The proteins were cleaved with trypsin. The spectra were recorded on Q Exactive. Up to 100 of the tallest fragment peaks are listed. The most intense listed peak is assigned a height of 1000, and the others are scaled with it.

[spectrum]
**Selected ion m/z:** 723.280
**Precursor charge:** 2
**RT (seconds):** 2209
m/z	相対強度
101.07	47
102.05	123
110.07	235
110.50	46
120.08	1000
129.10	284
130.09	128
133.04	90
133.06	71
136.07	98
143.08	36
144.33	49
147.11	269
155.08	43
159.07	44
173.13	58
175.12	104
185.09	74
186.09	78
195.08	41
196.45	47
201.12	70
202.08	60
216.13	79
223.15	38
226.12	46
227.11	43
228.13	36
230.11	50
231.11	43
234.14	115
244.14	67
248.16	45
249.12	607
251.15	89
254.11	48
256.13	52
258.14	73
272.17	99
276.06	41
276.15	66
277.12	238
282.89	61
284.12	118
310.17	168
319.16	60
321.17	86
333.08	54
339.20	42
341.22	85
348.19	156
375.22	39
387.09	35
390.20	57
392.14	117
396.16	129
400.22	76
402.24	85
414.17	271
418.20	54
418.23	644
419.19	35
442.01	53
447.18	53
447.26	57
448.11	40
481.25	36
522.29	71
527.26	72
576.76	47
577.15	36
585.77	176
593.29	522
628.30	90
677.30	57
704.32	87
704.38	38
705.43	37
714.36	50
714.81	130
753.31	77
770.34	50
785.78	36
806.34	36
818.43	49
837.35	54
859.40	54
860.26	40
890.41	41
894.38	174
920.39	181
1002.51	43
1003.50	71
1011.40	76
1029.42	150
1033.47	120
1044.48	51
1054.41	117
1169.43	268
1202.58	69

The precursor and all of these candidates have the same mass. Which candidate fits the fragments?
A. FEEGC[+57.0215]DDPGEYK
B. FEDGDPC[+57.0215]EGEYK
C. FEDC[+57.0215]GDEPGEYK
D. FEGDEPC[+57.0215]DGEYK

C
How many b and y ions match? 5 for A, 6 for B, 9 for C and 4 for D.

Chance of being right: 99%
Ion assignments: y_1 (147.11); y_2 (310.17); y_5 (593.29); y_7 (837.35); y_8 (894.38); y_9 (1054.41); y_10 (1169.43); b_2 (277.12); b_3 (392.14); y_1-H2O (129.10); y_1-NH3 (130.09); y_6-H2O (704.32); a_2 (249.12); int EPG (284.12); int DC[+57.0215]G (333.08); int PGEY (447.18); int DC[+57.0215]GD (448.11); immonium E (102.05); immonium F (120.08); immonium C(cam) (133.04); immonium Y (136.07)